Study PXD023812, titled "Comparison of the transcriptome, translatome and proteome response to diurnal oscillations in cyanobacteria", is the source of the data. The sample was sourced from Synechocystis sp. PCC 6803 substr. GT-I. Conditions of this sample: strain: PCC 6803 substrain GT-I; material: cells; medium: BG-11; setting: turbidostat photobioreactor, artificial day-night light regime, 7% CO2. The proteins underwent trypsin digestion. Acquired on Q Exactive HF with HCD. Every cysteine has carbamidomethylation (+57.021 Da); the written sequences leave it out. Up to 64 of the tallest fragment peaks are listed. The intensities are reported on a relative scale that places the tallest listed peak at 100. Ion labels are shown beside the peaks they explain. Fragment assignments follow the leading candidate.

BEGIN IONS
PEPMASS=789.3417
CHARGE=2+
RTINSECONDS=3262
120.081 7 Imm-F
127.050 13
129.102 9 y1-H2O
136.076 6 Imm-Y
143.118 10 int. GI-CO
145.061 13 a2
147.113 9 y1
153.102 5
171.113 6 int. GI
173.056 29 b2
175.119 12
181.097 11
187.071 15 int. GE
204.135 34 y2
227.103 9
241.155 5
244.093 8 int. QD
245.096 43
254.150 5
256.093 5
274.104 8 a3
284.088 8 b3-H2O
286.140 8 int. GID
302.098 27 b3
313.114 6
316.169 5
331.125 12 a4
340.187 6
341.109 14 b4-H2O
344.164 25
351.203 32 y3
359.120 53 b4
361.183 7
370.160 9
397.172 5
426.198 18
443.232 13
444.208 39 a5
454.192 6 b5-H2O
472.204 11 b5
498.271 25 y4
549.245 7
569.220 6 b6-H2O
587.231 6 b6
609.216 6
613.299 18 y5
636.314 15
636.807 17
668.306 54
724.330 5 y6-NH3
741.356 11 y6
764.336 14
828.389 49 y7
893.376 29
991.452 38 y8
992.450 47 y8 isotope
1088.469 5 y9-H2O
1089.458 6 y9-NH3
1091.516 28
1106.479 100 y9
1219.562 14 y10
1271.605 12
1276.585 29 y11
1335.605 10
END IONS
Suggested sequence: N(deam)GEGIDYSQDFFGK
Probability correct: 0.99
PTMs: deamidation on N1 | Elemental formula: C70H96N16O26 | Theoretical neutral mass: 1576.6682 Da | Precursor error: +0.4 ppm | Explained intensity: 65% | Backbone bonds with an ion: 12 of 13 | Measured neutral mass: 1576.669 Da | Order not shown by the fragments: N1-G2